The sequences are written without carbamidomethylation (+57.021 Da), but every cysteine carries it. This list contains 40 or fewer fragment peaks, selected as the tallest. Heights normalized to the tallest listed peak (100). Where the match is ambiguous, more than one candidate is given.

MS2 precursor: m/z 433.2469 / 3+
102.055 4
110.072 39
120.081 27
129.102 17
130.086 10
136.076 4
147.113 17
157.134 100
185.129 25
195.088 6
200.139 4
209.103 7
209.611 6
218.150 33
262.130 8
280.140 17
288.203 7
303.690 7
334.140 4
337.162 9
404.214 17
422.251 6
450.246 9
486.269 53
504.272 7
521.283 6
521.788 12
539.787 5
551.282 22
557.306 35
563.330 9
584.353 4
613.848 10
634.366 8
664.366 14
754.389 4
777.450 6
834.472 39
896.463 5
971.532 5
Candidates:
1. ALAAHGILFGEAK | confident, 99%
Elemental formula: C60H96N16O16 | Mass error: -0.1 ppm | Intensity explained: 87% | Protein match: Dihydrolipoyl dehydrogenase (pdhL, Q0KBV8) | Species: Cupriavidus necator | Stretches of unproven order: G10-E11
Ions assigned:
147.11,y1
218.15,y2
404.21,y4
551.28,y5
664.37,y6
777.45,y7
834.47,y8
971.53,y9
486.27,y9^2
521.79,y10^2
557.31,y11^2
613.85,y12^2
185.13,b2
521.28,b6
634.37,b7
129.10,y1-18
130.09,y1-17
200.14,y2-18
157.13,a2
195.09,int(HG)
209.10,int(AH)
280.14,int(AAH)
334.14,int(FGE)
337.16,int(AAHG)
102.06,immonium E
110.07,immonium H
120.08,immonium F

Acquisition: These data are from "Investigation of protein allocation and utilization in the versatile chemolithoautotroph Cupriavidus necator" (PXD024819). Sample species: Cupriavidus necator H16. Experimental condition: strain: H16 (DSM 428); genome: GCA_000009285.2; material: whole cells; setting: chemostat steady state; medium: minimal medium, ammonium limitation (fructose carbon source); dilution rate: 0.20 per hour. Protease used: trypsin. Instrument: Q Exactive HF; fragmentation: HCD.